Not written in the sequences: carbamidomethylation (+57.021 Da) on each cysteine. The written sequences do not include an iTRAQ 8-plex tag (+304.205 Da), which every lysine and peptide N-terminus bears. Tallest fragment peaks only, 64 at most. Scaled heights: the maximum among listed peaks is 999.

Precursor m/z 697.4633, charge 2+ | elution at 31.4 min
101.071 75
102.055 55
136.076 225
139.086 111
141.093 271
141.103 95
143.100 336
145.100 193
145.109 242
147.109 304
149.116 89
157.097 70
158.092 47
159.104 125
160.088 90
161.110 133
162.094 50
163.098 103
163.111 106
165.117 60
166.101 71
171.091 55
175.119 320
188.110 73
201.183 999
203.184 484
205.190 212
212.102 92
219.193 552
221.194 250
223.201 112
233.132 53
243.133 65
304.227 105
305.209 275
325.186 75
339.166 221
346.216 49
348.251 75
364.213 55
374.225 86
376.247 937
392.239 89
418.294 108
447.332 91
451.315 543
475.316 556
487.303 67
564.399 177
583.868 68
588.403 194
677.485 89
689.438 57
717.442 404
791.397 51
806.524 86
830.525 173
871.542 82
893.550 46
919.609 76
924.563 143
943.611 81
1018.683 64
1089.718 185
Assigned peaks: b1 at 376.25, b2 at 475.32, y1 at 451.32, b4 at 717.44, cleaved tag at 305.21, b3 at 588.40, y2 at 564.40, b5 at 830.53, y3 at 677.49, y4 at 806.52, b6 at 943.61, y5 at 919.61, a1 at 348.25, y6 at 1018.68, imm(E) at 102.06
Peptide candidates:
  AVIEILK - 98%
Modifications: only the fixed ones
Monoisotopic mass: 1392.9166 Da
Share of listed intensity explained: 33%
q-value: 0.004
Neutral mass: 1392.912 Da
Order not fixed by the main ion series: none

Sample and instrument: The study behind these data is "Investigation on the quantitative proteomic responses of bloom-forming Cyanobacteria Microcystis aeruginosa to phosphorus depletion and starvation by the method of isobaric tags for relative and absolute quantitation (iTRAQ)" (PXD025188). Species: Microcystis aeruginosa. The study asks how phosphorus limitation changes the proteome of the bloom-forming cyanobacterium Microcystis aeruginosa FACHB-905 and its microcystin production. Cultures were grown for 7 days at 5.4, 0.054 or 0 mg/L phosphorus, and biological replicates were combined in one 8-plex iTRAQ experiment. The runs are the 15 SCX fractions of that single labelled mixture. Experimental condition: strain: FACHB-905; material: cells; medium: BG-11 with varied phosphorus; time: 7 days; mixed conditions: phosphorus 5.4 mg/L (2 replicates), 0.054 mg/L (3 replicates), 0 mg/L (3 replicates); fraction: SCX fraction 6. Protein digestion was performed with trypsin. The peptide ions were fragmented by HCD; the mass spectrometer was Q Exactive HF.